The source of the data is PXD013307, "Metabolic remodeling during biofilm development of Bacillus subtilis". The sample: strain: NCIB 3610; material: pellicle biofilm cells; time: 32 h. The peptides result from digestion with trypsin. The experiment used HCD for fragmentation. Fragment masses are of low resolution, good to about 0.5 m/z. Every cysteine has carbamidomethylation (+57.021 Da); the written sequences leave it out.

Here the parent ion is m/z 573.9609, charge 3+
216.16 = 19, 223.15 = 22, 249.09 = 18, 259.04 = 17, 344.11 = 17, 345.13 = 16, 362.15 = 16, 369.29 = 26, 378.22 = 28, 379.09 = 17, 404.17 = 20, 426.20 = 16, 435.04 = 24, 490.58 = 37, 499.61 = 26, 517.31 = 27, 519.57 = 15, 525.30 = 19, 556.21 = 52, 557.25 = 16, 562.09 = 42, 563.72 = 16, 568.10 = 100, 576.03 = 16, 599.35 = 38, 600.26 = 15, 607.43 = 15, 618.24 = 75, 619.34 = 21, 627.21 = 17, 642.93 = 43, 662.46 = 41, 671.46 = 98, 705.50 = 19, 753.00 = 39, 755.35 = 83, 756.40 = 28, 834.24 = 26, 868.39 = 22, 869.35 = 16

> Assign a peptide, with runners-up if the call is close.
1. QSYGSAEEIHTITRK | 0.99

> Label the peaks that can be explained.
216.16 (b2), 362.15 (b7^2 or b3-NH3), 378.22 (y6^2), 404.17 (y3), 435.04 (y7^2), 499.61 (y8^2), 517.31 (y4), 525.30 (b14^3 or y14-H2O^3), 563.72 (y9^2), 568.10 (precursor-H2O^3), 599.35 (y10^2), 618.24 (y5), 619.34 (y5 13C), 642.93 (y11^2), 671.46 (y12^2), 753.00 (y13^2), 755.35 (y6), 756.40 (y6 13C), 834.24 (b8-H2O), 868.39 (y7)